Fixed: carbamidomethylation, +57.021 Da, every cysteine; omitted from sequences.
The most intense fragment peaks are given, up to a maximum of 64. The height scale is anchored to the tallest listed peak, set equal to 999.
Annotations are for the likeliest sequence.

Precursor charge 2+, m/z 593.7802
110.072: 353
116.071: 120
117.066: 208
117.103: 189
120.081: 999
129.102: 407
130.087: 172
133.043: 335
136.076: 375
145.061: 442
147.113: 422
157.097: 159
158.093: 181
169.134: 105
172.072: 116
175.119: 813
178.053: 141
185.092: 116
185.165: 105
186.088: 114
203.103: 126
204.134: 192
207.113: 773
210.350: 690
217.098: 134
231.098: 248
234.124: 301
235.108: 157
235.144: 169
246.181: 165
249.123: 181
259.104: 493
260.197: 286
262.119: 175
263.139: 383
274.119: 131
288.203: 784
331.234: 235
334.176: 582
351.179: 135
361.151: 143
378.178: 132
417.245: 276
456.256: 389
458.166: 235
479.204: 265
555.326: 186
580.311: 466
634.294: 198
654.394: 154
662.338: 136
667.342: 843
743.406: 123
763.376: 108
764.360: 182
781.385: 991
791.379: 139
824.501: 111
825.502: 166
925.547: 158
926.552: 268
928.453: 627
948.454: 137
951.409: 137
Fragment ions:
ion	m/z
y1	175.119
y2	288.203
y3	417.245
y4	580.311
y5	667.342
y5^2	334.176
y6	781.385
y7	928.453
b2	145.061
b3	259.104
y1-17	158.093
y6-18	763.376
y6-17	764.360
a2	117.066
internal-GN	172.072
internal-NF-28	234.124
internal-NF	262.119
imm F	120.081
imm Y	136.076
Ranking: {"SGNFNSYELR": 0.99}
Modifications: none | Molecular formula: C51H75N15O18 | Theoretical neutral mass: 1185.5415 Da | Matched intensity: 48% | Bond coverage: 8 of 9 | Neutral mass: 1185.546 Da | Order not shown by the fragments: S1-G2

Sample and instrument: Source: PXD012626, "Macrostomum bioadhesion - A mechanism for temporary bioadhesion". The origin of the sample is Macrostomum lignano. Conditions of this sample: strain: DV1; material: tail tissue; extract: deglycosylated. The peptides come from proteins digested with trypsin. The spectra come from Q Exactive, and fragmentation was by HCD.